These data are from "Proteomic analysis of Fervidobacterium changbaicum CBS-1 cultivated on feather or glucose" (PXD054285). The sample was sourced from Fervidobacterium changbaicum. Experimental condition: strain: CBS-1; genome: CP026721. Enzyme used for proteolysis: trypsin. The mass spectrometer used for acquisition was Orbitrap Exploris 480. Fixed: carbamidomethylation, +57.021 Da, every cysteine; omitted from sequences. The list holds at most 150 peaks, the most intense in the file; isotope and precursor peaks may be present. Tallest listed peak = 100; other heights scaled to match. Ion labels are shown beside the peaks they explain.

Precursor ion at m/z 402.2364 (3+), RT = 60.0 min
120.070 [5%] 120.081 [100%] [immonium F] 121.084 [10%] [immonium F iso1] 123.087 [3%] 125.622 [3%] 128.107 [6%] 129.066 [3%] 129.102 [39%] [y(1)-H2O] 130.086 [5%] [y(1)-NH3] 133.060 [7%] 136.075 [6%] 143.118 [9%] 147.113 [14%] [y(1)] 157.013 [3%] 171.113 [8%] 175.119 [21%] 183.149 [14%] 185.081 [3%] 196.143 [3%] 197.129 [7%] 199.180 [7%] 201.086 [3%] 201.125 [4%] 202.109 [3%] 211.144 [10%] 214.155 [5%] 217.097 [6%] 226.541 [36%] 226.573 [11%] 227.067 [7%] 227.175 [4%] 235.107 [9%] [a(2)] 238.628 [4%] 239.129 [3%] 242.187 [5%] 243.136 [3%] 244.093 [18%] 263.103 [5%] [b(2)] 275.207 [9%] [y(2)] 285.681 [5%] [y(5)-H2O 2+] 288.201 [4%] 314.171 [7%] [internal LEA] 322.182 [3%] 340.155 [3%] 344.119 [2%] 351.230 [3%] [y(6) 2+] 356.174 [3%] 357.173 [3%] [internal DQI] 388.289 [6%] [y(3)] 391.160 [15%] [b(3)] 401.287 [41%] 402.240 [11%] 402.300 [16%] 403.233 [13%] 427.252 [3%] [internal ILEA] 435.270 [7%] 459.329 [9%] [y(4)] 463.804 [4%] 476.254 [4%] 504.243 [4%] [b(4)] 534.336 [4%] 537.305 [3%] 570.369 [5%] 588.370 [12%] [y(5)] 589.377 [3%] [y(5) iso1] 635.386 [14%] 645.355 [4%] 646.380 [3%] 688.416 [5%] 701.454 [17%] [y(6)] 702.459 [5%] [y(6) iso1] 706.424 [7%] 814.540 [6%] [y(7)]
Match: FDQILEALKK
Reliability: 99%
Calculated mass: 1203.6863 Da
Error: +0.9 ppm
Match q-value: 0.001
Measured neutral mass: 1203.687 Da
Residues whose order the peaks leave open: F1-D2